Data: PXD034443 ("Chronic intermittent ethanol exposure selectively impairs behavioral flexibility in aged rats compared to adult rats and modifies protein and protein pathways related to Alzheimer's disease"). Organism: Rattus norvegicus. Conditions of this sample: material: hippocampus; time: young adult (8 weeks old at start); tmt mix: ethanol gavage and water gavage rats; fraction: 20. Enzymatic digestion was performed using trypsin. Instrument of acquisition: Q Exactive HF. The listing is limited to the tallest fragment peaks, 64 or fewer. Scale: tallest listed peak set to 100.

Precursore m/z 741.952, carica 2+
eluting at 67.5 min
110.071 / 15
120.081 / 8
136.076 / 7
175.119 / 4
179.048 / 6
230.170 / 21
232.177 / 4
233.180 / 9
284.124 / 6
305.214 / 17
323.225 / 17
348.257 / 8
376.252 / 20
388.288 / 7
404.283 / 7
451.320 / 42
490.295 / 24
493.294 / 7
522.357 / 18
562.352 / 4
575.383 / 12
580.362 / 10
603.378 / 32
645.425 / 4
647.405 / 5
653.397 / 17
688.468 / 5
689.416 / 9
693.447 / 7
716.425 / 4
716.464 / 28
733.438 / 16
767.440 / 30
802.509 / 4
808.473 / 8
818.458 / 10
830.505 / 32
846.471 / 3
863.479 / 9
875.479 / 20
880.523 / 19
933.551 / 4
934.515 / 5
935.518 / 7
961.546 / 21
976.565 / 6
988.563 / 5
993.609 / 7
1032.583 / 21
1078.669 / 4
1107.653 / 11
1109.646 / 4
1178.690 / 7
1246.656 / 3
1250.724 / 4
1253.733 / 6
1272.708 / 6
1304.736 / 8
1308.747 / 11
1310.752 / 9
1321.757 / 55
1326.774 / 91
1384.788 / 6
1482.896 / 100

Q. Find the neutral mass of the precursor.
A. The m/z less the proton mass (1.00728), all multiplied by 2, is 1481.889 Da.

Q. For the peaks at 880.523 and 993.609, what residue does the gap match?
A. The step is 113.086; leucine or isoleucine (L/I) has residue mass 113.084 and matches it.

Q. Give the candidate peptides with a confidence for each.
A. [TMTpro]-ANLLNMAK[TMTpro]
How sure: 99%
Alternatives: none

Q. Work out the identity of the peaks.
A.
- prec, 1482.90
- y1, 451.32
- b3, 603.38
- b5, 830.51
- y4, 767.44
- b4, 716.46
- b2, 490.30
- b7, 1032.58
- b6, 961.55
- b1, 376.25
- y5, 880.52
- y2, 522.36
- tag ion, 305.21
- y3, 653.40
- prec-NH3++, 733.44
- a3, 575.38
- y7, 1107.65
- a1, 348.26
- y6, 993.61
- a4, 688.47
- a5, 802.51
- a6, 933.55
Likely also present: [TMTpro]-TSPVEGLSGNPADLEK[TMTpro] [z=3] - b2 493.29, y2 580.36, b4 689.42, y3 693.45, y4 808.47, b5 818.46, b6 875.48, y6 976.57, b7 988.56, b10 1246.66